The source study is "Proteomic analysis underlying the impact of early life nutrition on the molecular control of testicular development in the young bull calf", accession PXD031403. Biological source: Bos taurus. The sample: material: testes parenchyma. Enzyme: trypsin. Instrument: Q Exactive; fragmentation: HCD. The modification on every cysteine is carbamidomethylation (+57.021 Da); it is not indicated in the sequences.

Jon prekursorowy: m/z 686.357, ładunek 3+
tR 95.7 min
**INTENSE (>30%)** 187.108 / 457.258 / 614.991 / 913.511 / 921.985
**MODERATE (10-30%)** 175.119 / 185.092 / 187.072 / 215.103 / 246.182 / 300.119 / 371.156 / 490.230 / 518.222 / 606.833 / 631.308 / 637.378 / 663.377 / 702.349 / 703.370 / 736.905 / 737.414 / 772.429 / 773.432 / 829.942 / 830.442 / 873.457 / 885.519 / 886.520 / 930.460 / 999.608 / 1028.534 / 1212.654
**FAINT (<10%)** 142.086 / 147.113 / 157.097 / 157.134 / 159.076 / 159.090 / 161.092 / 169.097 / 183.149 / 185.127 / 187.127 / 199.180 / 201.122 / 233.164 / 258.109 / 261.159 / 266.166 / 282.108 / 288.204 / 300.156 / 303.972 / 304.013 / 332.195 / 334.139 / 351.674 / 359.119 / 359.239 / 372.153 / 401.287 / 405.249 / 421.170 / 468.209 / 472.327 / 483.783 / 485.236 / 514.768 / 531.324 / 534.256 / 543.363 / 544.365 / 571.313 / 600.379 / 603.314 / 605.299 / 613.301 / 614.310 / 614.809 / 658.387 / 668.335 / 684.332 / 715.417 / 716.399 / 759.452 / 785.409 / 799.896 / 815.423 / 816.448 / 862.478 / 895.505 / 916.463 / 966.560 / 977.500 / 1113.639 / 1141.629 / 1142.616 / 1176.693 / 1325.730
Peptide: DVPSDAFIALDPLGDREVK, probability 0.99
Chemical formula: C91H145N23O31 | Theoretical neutral mass: 2056.0477 Da | Matched intensity: 64% | Protein: DAB adaptor protein 2 (DAB2, F1N371) | Position in protein: 629-647 | Measured neutral mass: 2056.049 Da | Order not shown by the fragments: D1-V2, G14-D15, R16-E17
Peak assignments: 187.108 (a(2)), 913.511 (y(8)), 614.991 (y(17)+++), 457.258 (y(8)++), 921.985 (y(17)++), 873.457 (y(16)++), 518.222 (int. PSDAF), 772.429 (y(14)++), 830.442 (y(15)++ M+1), 300.119 (int. PSD), 1212.654 (y(11)), 215.103 (b(2)), 631.308 (int. PSDAFI), 371.156 (int. PSDA), 829.942 (y(15)++), 1028.534 (y(9)), 703.370 (y(6)), 663.377 (y(12)++), 606.833 (y(11)++), 185.092 (int. PS), 736.905 (y(13)++), 246.182 (y(2)), 147.113 (y(1)), 1141.629 (y(10)), 157.097 (int. PS-CO), 1325.730 (y(12)), 816.448 (y(7)), 334.139 (int. DAF), 571.313 (y(10)++), 531.324 (y(4)), 514.768 (y(9)++), 300.156 (int. ALD), 282.108 (int. PSD-H2O), 157.134 (int. IA-CO), 233.164 (int. FI-CO), 185.127 (int. IA), 332.195 (int. AFI), 421.170 (int. SDAF), 266.166 (y(4)++), 895.505 (y(8)-H2O), 668.335 (int. PLGDRE), 261.159 (int. FI)
Apparently also in the isolation window: DAANLLNDALAIR (2+, m/z 685.37): 175.119 (y(1)), 187.072 (b(2)), 258.109 (b(3)), 288.204 (y(2)), 359.239 (y(3)), 372.153 (b(4)), 472.327 (y(4)), 485.236 (b(5)), 543.363 (y(5)), 658.387 (y(6)), 885.519 (y(8))